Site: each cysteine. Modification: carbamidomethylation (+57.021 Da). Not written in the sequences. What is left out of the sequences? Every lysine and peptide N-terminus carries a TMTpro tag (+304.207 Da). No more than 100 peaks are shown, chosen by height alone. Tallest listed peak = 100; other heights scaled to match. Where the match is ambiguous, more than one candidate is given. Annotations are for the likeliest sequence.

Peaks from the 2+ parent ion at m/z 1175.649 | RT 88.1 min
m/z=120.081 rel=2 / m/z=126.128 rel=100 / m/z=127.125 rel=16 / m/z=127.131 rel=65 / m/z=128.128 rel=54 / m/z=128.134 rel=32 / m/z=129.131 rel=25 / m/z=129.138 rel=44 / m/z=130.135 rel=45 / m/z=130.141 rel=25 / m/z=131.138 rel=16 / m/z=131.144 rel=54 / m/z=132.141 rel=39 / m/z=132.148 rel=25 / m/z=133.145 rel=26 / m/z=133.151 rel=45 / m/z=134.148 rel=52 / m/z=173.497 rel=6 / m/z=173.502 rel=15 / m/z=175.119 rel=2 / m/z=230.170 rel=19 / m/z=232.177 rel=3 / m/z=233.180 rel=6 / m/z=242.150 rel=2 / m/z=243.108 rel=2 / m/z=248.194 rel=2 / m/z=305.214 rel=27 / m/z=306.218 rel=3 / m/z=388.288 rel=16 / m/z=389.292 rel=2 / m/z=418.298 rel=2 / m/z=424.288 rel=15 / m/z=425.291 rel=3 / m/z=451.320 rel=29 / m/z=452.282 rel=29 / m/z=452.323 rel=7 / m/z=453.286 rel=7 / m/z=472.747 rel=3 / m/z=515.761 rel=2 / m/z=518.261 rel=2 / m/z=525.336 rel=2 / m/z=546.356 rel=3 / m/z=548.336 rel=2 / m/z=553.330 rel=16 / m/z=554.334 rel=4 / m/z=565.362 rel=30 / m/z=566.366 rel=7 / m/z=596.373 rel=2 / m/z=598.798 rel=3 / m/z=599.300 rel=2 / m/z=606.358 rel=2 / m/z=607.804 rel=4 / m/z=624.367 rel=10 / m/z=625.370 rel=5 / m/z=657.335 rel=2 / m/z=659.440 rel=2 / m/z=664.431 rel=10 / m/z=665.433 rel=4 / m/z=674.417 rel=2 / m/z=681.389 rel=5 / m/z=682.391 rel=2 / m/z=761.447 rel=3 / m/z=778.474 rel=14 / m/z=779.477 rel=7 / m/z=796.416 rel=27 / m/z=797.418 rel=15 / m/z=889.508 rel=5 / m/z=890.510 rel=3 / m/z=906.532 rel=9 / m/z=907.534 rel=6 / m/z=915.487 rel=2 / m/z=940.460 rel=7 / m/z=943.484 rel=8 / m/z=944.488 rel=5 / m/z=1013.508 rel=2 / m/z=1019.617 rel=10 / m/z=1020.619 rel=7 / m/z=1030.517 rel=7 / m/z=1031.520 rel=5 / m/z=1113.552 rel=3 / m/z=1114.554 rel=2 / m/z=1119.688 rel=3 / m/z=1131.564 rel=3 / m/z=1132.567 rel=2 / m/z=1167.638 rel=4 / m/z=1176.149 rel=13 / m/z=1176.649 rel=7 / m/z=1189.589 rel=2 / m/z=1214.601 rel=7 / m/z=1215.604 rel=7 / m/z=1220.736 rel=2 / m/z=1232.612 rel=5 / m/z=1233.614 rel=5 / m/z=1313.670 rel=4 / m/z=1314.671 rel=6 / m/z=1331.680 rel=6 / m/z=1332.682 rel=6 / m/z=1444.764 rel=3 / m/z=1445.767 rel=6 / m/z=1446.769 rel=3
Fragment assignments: 126.128 tag reporter | 127.131 tag reporter | 128.128 tag reporter | 131.144 tag reporter | 134.148 tag reporter | 133.151 tag reporter | 130.135 tag reporter | 129.138 tag reporter | 132.141 tag reporter | 128.134 tag reporter | 565.362 y2 | 451.320 y1 | 452.282 b1 | 305.214 whole tag | 796.416 b5 | 133.145 tag reporter | 132.148 tag reporter | 129.131 tag reporter | 130.141 tag reporter | 131.138 tag reporter | 127.125 tag reporter | 553.330 b2 | 797.418 b5 isotope | 424.288 a1 | 778.474 y4 | 664.431 y3 | 624.367 b3 | 1019.617 y6 | 906.532 y5 | 943.484 b6 | 779.477 y4 isotope | 452.323 y1 isotope | 566.366 y2 isotope | 1215.604 b9-H2O isotope | 1020.619 y6 isotope | 1030.517 b7 | 453.286 b1 isotope | 1214.601 b9-H2O | 907.534 y5 isotope | 1314.671 b10-H2O isotope | 1332.682 b10 isotope | 1331.680 b10 | 944.488 b6 isotope | 1232.612 b9 | 1031.520 b7 isotope | 889.508 y5-NH3 | 681.389 b4 | 625.370 b3 isotope | 1233.614 b9 isotope | 554.334 b2 isotope | 1313.670 b10-H2O | 665.433 y3 isotope | 425.291 a1 isotope | 1131.564 b8 | 1113.552 b8-H2O | 1444.764 b11 | 890.510 y5-NH3 isotope | 306.218 whole tag isotope | 761.447 y4-NH3 | 915.487 a6 | 548.336 y2-NH3 | 1114.554 b8-H2O isotope | 525.336 a2 | 120.081 F immonium | 1132.567 b8 isotope | 596.373 a3 | 606.358 b3-H2O | 243.108 int QN | 242.150 int IQ | 682.391 b4 isotope
Rank 1: FTAGDFSTTVIQNVNK
Assignment confidence: 99%
Modifications: only the fixed ones | Chemical formula: C93[13C]14H170N22[15N]4O32 | Monoisotopic mass: 2349.2826 Da | Cleavages seen: 15 of 15 | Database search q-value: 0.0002 | Protein: V-type proton ATPase subunit D (Atp6v1d, A0A8I6A161) | Protein positions: 74-89 | Observed mass: 2349.283 Da | Order not fixed by the main ion series: none

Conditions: The sample is from Rattus norvegicus. The sample: material: whole brain. Digestion enzyme: trypsin. Run on Orbitrap Fusion, fragmented with HCD.